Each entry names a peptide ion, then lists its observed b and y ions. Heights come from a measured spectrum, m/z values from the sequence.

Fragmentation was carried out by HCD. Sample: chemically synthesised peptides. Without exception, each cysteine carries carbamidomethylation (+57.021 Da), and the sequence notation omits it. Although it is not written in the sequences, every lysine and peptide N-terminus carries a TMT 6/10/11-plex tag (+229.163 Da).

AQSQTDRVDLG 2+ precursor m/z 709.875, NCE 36
189.1234|4 y2,
301.2073|13 b1,
429.2659|13 b2,
508.7697|17 b7++,
516.2979|8 b3,
558.3040|4 b8++,
559.3198|31 y5,
615.8174|100 b9++,
644.3565|15 b4,
672.3595|8 b10++,
674.3468|2 y6,
745.4042|8 b5,
775.3945|4 y7,
860.4312|27 b6,
903.4531|4 y8,
990.4850|12 y9,
1118.5437|12 y10

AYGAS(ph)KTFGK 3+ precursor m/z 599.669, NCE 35
301.2073|87 b1,
376.2757|87 y1,
433.2972|49 y2,
464.2707|39 b2,
519.8392|100 y5++,
521.2921|30 b3,
580.3656|61 y3,
592.3292|43 b4,
667.3677|8 y8++,
681.4133|39 y4

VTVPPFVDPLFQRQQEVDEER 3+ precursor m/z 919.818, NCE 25
175.1190|4 y1,
304.1616|6 y2,
329.2386|5 b1,
430.2863|3 b2,
433.2041|8 y3,
529.3547|17 b3,
647.2995|1 y5,
837.4157|100 y13++,
1056.0780|2 b16++,
1084.6240|39 b8,
1115.0504|16 y18++,
1163.1256|9 b18++,
1164.5846|2 y19++,
1215.1084|5 y20++,
1227.6470|4 b19++,
1292.1682|2 b20++